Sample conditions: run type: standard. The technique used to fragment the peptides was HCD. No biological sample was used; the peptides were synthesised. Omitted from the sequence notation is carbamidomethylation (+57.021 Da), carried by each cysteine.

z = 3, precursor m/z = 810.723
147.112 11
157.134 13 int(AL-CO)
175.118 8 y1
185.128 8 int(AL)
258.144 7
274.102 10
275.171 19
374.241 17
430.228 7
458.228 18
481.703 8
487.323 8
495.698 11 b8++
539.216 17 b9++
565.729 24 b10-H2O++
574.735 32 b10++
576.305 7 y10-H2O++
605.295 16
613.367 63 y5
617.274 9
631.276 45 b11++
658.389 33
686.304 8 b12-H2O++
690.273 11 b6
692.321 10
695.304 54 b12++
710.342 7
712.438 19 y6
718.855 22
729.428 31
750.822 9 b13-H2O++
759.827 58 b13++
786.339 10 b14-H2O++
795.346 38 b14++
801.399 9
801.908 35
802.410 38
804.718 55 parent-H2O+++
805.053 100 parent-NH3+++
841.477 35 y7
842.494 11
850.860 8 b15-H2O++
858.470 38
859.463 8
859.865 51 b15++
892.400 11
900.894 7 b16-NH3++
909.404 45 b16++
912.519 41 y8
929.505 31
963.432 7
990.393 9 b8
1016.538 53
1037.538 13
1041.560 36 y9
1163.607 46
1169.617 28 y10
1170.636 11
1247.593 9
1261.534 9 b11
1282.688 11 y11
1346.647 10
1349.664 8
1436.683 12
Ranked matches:
1. ESSDRDYHSALQEAEVPIIDR | near certain
PTMs: none
Elemental formula: C102H160N30O39
Bonds covered: 11 of 20